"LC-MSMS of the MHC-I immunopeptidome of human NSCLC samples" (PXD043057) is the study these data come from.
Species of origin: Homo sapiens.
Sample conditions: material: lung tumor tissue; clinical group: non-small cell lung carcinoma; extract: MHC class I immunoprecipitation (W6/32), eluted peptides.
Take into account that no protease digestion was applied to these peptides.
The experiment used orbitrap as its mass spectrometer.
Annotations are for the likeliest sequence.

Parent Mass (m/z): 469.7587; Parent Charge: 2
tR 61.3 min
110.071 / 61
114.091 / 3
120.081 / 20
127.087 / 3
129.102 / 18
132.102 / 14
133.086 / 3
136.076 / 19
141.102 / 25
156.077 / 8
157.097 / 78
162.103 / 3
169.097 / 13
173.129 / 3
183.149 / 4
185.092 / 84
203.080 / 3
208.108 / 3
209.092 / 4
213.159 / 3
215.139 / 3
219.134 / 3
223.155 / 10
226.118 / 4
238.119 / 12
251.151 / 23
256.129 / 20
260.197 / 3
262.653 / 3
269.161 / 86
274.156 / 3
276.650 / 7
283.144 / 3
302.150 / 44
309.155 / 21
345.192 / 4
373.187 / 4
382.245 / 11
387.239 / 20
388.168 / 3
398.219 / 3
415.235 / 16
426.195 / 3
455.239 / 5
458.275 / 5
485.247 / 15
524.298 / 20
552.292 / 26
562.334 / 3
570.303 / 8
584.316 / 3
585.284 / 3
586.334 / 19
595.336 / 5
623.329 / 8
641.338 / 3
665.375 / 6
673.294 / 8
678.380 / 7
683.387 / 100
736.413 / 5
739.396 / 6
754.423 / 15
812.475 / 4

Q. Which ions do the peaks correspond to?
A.
132.102: y1 +L
269.161: y2 +H
382.245: y3 +I
586.334: y5 +GF
683.387: y6 +P
754.423: y7 +A
185.092: b2 +SP
256.129: b3 +A
114.091: y1-18
251.151: y2-18
238.119: b3-18
157.097: a2
141.102: internal PA-28
169.097: internal PA
226.118: internal APG
302.150: internal PGF
373.187: internal APGF
398.219: internal FIH
415.235: internal PGFI
455.239: internal GFIH
552.292: internal PGFIH
110.071: imm. H
120.081: imm. F

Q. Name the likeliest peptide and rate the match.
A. SPAPGFIHL
Reliability: confident, 99%

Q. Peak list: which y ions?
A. y1, y2, y3, y5, y6 and y7.